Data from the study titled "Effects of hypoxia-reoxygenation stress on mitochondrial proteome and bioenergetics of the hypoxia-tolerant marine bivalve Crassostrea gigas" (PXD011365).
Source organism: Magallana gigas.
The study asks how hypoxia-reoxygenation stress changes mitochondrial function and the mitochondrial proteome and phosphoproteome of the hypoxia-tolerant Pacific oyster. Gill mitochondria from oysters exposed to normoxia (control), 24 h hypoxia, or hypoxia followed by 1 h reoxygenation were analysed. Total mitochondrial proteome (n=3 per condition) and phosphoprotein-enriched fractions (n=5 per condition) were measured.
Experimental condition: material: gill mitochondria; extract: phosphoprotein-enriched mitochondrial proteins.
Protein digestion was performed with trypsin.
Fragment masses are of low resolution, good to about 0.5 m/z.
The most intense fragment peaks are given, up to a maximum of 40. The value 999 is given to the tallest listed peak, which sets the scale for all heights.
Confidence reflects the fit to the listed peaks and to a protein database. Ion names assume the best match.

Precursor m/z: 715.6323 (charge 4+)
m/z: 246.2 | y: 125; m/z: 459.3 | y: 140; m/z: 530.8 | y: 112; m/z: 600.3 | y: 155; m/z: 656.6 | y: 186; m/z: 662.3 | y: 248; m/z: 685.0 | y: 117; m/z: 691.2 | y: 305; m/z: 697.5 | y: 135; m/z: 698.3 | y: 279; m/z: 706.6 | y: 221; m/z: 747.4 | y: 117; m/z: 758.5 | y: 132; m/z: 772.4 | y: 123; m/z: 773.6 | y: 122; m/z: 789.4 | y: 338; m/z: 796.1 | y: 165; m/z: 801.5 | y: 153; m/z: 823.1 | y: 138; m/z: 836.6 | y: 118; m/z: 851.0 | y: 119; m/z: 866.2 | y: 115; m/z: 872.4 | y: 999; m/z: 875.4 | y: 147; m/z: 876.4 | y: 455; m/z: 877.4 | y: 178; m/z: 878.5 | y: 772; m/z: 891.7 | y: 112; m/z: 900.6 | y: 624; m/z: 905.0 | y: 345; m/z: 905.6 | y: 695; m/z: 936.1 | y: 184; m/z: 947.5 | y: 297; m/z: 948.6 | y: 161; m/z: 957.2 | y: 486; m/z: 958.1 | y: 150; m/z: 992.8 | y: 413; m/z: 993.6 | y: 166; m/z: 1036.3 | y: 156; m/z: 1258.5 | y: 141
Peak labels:
246.2,y2
459.3,y4
789.4,y7
876.4,y8
947.5,y9
530.8,y10++
796.1,y16++
878.5,y25+++
747.4,b6
875.4,b7
851.0,b16++
900.6,b17++
957.2,b18++
992.8,b19++
1036.3,b20++
1258.5,b24++
758.5,y15-H2O++
698.3,b13-H2O++
891.7,b17-H2O++
877.4,y8 M+1
948.6,y9 M+1
Potential peptides:
1. NIYDQLKPIIAGSETGVLASDSQNVVK [99%]
PTMs: none
Formula: C125H207N33O43
Calculated monoisotopic mass: 2858.5026 Da
Share of listed intensity explained: 54%
Cleavages seen: 12 of 26
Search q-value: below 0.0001
Observed mass: 2858.500 Da
Order not fixed by the main ion series: N1-I2, Y3-L6, P8-A11, G12-G16, D21-Q23, V26-K27